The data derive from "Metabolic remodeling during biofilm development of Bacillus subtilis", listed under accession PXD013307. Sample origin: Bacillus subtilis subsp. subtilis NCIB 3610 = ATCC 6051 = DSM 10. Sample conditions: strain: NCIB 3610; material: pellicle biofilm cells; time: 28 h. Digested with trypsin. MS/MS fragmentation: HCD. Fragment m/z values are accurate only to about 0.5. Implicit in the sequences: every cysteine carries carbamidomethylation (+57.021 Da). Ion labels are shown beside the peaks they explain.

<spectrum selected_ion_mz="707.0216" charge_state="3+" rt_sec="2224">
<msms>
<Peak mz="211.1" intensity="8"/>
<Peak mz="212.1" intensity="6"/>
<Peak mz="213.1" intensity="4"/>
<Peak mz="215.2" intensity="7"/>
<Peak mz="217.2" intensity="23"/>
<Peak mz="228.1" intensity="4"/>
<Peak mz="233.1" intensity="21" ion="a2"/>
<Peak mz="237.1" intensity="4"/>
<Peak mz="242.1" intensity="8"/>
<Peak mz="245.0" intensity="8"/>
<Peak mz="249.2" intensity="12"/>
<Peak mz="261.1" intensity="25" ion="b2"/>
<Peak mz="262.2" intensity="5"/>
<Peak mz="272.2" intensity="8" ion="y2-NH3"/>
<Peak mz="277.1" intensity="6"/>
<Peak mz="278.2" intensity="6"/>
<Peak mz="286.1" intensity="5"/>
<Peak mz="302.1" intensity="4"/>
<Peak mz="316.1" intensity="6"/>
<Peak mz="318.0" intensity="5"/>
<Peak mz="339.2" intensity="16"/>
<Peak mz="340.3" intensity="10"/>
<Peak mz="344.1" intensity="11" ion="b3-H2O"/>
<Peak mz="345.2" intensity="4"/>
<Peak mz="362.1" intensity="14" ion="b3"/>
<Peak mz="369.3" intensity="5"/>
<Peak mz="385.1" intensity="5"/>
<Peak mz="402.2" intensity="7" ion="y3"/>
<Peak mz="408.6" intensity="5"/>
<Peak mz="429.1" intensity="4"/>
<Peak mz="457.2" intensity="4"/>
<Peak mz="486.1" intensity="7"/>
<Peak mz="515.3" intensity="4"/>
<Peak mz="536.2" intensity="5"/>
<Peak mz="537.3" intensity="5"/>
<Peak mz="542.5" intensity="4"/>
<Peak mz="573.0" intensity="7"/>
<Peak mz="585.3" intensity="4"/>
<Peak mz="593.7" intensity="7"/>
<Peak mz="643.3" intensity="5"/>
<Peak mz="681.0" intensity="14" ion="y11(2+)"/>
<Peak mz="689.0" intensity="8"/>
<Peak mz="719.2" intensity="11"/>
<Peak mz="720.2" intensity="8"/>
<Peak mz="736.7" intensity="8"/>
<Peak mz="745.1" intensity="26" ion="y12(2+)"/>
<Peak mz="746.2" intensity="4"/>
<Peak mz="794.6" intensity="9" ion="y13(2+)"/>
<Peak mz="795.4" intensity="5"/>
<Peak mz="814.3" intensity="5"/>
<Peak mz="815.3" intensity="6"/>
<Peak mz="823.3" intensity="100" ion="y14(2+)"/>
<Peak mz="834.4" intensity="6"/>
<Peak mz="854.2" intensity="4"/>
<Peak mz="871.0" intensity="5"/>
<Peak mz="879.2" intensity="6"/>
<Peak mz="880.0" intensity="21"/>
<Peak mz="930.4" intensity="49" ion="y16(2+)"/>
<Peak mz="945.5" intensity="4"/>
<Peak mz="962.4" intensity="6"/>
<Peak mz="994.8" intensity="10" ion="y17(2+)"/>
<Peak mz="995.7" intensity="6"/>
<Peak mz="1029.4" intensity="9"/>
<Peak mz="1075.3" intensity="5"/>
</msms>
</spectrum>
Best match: METLGVQTNSELREELNR, confident, 99%
PTMs: none | Monoisotopic mass: 2118.0375 Da | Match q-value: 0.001 | Protein match: Sporulation kinase E (kinE, O31661) | Residues: 1-18 | Species: Bacillus subtilis | Measured neutral mass: 2118.043 Da | Stretches of unproven order: T8-E15, L16-R18